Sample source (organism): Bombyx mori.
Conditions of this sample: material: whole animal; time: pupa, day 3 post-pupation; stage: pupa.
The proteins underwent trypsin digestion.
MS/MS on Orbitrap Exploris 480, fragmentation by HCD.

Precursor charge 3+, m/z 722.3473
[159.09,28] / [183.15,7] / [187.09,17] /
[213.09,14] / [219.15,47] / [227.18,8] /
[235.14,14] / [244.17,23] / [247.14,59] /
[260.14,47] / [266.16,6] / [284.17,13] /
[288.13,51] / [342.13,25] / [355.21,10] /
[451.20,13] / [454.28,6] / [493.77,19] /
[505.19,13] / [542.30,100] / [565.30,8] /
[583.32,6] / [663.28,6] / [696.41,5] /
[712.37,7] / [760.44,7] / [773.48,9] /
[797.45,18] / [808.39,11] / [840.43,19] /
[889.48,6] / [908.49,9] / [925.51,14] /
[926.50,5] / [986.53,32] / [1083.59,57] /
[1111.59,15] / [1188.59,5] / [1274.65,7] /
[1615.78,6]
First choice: TWYVPDEYWQTLEVAHK (99%)
Calculated mass: 2164.0266 Da | Share of listed intensity explained: 39% | Observed mass: 2164.020 Da
What each peak is: 159.09 [imm W], 260.14 [a2], 266.16 [y2-H2O], 284.17 [y2], 288.13 [b2], 342.13 [internal PDE], 355.21 [y3], 451.20 [b3], 454.28 [y4], 505.19 [internal PDEY], 583.32 [y5], 696.41 [y6], 797.45 [y7], 808.39 [y13 2+], 908.49 [y8-NH3], 925.51 [y8], 1111.59 [y9], 1274.65 [y10], 1615.78 [y13]
Another precursor seems to contribute: VFLPPELQFQPK (2+), giving 244.17 [y2], 247.14 [b2], 760.44 [y6], 889.48 [y7], 986.53 [y8], 1083.59 [y9]